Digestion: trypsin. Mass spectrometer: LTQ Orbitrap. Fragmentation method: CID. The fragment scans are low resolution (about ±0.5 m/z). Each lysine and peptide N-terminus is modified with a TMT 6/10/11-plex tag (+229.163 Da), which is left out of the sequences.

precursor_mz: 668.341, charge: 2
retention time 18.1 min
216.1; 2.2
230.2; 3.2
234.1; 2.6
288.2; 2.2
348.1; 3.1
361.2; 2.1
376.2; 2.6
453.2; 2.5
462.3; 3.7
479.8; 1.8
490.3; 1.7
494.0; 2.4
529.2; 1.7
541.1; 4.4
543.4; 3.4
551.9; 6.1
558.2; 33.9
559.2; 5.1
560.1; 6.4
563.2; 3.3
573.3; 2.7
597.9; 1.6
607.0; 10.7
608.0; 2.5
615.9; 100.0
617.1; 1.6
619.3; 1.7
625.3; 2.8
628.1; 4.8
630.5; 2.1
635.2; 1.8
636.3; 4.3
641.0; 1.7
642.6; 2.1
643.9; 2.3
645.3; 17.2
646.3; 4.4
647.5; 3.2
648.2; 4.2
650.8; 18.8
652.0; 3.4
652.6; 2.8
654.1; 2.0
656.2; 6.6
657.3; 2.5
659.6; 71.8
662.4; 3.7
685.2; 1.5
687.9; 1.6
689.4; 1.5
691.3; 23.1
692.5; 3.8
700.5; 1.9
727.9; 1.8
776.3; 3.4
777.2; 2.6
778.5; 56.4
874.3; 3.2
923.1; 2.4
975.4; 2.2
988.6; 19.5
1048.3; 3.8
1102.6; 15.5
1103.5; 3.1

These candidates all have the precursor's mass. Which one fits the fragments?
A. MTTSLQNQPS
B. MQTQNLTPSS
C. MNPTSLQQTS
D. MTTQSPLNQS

D, namely MTTQSPLNQS. b and y ions matched in the spectrum: 7 for A, 2 for B, 2 for C and 13 for D.

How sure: 99%
Fragment matches: {"234.1": "y2", "348.1": "y3", "558.2": "y5", "645.3": "y6", "874.3": "y8", "975.4": "y9", "361.2": "b1", "462.3": "b2", "563.2": "b3", "691.3": "b4", "778.5": "b5", "988.6": "b7", "1102.6": "b8", "216.1": "y2-H2O", "659.6": "prec-H2O++", "559.2": "y5 isotope", "646.3": "y6 isotope", "1103.5": "b8 isotope"}